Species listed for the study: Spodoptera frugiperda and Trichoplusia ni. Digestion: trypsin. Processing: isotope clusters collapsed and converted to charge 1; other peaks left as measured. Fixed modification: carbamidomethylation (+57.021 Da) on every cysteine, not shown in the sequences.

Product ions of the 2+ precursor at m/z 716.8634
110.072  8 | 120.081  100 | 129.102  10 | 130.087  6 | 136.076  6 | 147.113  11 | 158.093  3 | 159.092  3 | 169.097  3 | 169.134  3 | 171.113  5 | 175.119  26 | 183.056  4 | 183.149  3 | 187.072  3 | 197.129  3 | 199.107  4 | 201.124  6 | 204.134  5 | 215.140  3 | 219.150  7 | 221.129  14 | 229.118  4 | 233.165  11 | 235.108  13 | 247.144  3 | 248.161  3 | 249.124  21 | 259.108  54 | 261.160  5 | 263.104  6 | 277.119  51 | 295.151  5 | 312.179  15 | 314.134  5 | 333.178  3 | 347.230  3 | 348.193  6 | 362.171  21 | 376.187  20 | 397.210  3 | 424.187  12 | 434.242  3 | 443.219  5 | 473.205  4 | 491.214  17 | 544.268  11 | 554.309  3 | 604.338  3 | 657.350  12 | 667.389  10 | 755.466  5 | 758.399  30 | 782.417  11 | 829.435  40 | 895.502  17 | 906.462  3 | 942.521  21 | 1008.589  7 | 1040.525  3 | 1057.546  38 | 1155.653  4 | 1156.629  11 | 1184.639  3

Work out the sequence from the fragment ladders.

Precursor at m/z 716.8634 and 2+, hence neutral mass 1431.712 Da.

y series, C-terminal residue first, counted from water plus a proton (19.018):
y1 175.119: +156.101 = R
y2 312.179: +137.060 = H
y3 443.219: +131.040 = M
y4 544.268: +101.049 = T
y5 657.350: +113.082 = L/I
y6 758.399: +101.049 = T
y7 829.435: +71.036 = A
y8 942.521: +113.086 = L/I
y9 1057.546: +115.025 = D
End of the y ladder to MH+: 375.17 = a gap, left open

Here is the b series, read from the N-terminus and starting from a proton (1.007):
b2 277.119: +276.112 = a gap that may be E + F (this step gives no order)
b3 376.187: +99.068 = V
b4 491.214: +115.027 = D

Result: {276.112}VDLATLTMHR, incomplete where a mass is shown. Any L could be I.

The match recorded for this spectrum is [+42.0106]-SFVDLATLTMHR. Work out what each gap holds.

[+42.0106]-SF accounts for the 276.112 gap (calc. 276.111).
Its calculated mass is 1431.718 Da, and the precursor gives 1431.712.

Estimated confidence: 0.99
Explained peaks: 175.119 [y1] | 312.179 [y2] | 443.219 [y3] | 544.268 [y4] | 657.350 [y5] | 758.399 [y6] | 829.435 [y7] | 942.521 [y8] | 1057.546 [y9] | 277.119 [b2] | 376.187 [b3] | 491.214 [b4] | 158.093 [y1-NH3] | 295.151 [y2-NH3] | 1040.525 [y9-NH3] | 259.108 [b2-H2O] | 473.205 [b4-H2O] | 249.124 [a2] | 348.193 [a3] | 197.129 [internal-TL-H2O] | 201.124 [internal-DL-CO] | 215.140 [internal-TL] | 219.150 [internal-FV-CO] | 229.118 [internal-DL] | 247.144 [internal-FV] | 362.171 [internal-FVD] | 110.072 [imm(H)] | 120.081 [imm(F)]